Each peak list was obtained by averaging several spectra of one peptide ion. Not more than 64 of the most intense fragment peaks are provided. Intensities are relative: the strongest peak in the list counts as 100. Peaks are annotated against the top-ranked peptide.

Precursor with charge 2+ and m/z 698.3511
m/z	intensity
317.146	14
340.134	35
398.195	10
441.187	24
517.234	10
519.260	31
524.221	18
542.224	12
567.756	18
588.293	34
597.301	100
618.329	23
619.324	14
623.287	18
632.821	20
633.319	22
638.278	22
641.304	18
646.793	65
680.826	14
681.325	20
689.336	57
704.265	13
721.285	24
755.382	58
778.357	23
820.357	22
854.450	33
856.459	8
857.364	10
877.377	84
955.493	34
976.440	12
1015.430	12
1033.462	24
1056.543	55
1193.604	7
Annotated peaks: 519.260 y4 | 618.329 y5 +V | 755.382 y6 +H | 854.450 y7 +V | 955.493 y8 +T | 1056.543 y9 +T | 1193.604 y10 +H | 597.301 y10++ | 632.821 y11++ +A | 340.134 b3 +MAH | 441.187 b4 +T | 542.224 b5 +T | 641.304 b6 +V | 778.357 b7 +H | 588.293 y10-H2O++ | 524.221 b5-H2O | 623.287 b6-H2O | 689.336 precursor-H2O++ | 619.324 y5 isotope | 633.319 y11++ isotope
Interpretation: MAHTTVHVWTGR (confidence 0.99)
PTMs: none
Matched intensity: 62%
Cleavages seen: 8 of 11

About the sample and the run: The sample derives from Zea mays. For these spectra the fragmentation method was CID.